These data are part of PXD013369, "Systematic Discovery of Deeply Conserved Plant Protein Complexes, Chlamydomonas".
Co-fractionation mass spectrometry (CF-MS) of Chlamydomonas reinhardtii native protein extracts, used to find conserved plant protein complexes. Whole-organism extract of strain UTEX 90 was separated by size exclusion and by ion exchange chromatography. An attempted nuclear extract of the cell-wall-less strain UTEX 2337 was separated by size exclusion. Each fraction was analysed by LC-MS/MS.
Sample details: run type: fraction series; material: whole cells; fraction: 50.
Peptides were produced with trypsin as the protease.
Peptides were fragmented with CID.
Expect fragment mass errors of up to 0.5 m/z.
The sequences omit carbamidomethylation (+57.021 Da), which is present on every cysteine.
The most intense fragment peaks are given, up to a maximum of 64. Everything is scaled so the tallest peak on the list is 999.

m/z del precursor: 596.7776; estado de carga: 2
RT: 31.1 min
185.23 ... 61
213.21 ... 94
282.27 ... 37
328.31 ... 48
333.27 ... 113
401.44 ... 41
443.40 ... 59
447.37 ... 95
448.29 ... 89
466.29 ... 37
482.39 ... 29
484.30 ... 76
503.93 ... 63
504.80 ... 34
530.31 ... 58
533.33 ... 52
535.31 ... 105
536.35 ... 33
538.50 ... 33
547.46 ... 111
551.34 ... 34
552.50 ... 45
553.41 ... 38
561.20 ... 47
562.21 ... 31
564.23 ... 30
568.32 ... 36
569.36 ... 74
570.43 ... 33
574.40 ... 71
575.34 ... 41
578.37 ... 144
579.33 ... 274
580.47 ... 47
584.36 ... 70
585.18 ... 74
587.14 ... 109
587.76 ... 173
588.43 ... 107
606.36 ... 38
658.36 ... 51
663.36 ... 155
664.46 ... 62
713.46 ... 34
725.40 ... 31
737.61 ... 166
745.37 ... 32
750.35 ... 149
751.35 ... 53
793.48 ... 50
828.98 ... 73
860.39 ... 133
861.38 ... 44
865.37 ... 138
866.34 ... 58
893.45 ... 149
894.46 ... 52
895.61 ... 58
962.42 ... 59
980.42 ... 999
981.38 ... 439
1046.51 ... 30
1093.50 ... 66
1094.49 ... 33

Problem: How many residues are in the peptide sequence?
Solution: 11 residues long.

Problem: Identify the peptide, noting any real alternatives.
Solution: VLDDSGASDWK
Certainty: almost certain
Close rivals: -

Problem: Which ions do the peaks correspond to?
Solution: 185.23 (a2), 213.21 (b2), 328.31 (b3), 333.27 (y2), 443.40 (b4), 448.29 (y3), 530.31 (b5), 535.31 (y4), 536.35 (y4 M+1), 547.46 (y10(2+)), 569.36 (b6-H2O), 570.43 (b6-H2O M+1), 587.76 (precursor-H2O(2+)), 606.36 (y5), 658.36 (b7), 663.36 (y6), 664.46 (y6 M+1), 745.37 (b8), 750.35 (y7), 751.35 (y7 M+1), 860.39 (b9), 861.38 (b9 M+1), 865.37 (y8), 866.34 (y8 M+1), 962.42 (y9-H2O), 980.42 (y9), 981.38 (y9 M+1), 1046.51 (b10), 1093.50 (y10), 1094.49 (y10 M+1)

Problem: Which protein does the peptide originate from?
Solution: Uncharacterized protein (CHLRE_03g170900v5, A0A2K3DX21), residues 166 to 176.

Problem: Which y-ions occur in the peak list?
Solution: y2, y3, y4, y5, y6, y7, y8, y9 and y10.

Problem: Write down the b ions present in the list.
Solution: b2, b3, b4, b5, b7, b8, b9 and b10.

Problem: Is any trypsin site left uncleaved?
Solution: It has none.